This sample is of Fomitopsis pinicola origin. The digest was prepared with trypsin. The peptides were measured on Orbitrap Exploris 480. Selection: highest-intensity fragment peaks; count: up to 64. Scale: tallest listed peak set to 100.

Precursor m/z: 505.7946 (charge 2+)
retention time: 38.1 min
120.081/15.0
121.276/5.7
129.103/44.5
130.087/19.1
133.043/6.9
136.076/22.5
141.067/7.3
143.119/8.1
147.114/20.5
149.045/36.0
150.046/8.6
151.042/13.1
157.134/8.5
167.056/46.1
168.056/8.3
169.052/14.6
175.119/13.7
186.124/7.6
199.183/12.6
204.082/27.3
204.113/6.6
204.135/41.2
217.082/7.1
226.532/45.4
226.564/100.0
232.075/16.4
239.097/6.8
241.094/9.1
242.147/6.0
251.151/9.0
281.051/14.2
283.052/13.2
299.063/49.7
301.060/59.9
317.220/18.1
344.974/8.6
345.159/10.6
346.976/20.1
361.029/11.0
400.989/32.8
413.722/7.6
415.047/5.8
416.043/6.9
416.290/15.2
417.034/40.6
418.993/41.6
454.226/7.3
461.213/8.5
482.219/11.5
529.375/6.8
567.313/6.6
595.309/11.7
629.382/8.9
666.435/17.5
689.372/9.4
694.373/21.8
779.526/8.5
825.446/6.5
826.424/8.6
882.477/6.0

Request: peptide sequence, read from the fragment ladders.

The neutral mass calculated from the precursor m/z 505.7946 and charge 2+ is 1009.575 Da.

The y series is read from the C-terminus and starts from water plus a proton (19.018):
y1 147.114: +128.096 = K
y2 204.135: +57.021 = G
y3 317.220: +113.085 = L/I
y4 416.290: +99.070 = V
y5 529.375: +113.085 = L/I
y6 666.435: +137.060 = H
y7 779.526: +113.091 = L/I
From: last y ion; to: whole peptide (MH+); difference: 231.06 = perhaps A + C(+57.02) (order unknown)

b ions, from the N-terminus, starting at a proton (1.007):
b2 232.075: +231.068 = perhaps A + C(+57.02) (order unknown)
b3 345.159: +113.084 = L/I
b4 482.219: +137.060 = H
b5 595.309: +113.090 = L/I
b6 694.373: +99.064 = V
Delta mass, final b ion to full peptide (MH+ minus water): 298.20 = an unassigned stretch

From these steps alone: <gap 231.068>LHLVLGK. Read L as L or I.

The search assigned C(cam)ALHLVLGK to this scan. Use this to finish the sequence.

- C(cam)A: calculated 231.068, observed 231.068
The peptide's calculated mass is 1009.574 Da.

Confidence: secure
Explained peaks:
129.10,y1-H2O
130.09,y1-NH3
133.04,a1
147.11,y1
186.12,y2-H2O
204.08,a2
204.14,y2
232.08,b2
317.22,y3
345.16,b3
416.29,y4
454.23,a4
482.22,b4
529.38,y5
567.31,a5
595.31,b5
666.44,y6
694.37,b6
779.53,y7